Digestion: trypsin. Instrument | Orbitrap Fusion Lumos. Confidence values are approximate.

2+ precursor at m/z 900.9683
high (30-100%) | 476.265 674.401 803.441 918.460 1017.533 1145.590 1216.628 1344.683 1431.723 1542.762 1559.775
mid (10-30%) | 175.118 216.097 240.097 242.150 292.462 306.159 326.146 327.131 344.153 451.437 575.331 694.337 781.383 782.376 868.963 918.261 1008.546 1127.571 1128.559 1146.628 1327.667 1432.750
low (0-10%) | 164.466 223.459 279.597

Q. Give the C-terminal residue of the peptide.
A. It is arginine (R).

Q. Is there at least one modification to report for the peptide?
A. No.

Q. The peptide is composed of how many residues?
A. Residue count: 16.

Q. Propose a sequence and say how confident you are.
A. IQQSQAQVDEVVGIMR
Assignment confidence: 99%

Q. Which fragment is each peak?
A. 175.118: y1, 216.097: internal-QS, 242.150: b2, 306.159: y2, 326.146: internal-QQS-H2O, 344.153: internal-QQS, 476.265: y4, 575.331: y5, 674.401: y6, 803.441: y7, 918.460: y8, 1017.533: y9, 1127.571: y10-H2O, 1128.559: y10-NH3, 1145.590: y10, 1216.628: y11, 1327.667: y12-NH3, 1344.683: y12, 1431.723: y13, 1542.762: y14-NH3, 1559.775: y14